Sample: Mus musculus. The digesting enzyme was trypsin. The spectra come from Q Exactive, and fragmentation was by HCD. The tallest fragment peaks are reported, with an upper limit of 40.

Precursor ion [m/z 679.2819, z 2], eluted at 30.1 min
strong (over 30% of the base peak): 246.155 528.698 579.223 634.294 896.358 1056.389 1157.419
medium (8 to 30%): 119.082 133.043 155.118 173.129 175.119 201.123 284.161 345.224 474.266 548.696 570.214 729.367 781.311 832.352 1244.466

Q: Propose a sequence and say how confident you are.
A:
1) LSTC[+57.0215]DM[+15.9949]C[+57.0215]EVAR	almost certain, 99%

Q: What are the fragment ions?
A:
133.043 → immonium C(cam)
173.129 → a2
175.119 → y1
201.123 → b2
246.155 → y2
284.161 → b3-18
345.224 → y3
474.266 → y4
528.698 → y8^2
570.214 → y9-18^2
579.223 → y9^2
634.294 → y5
896.358 → y7
1056.389 → y8
1244.466 → y10

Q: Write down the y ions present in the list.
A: y1, y2, y3, y4, y5, y7, y8, y9 and y10.

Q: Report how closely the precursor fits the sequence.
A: Compared with the calculated m/z (679.2809), the error amounts to +1.5 ppm.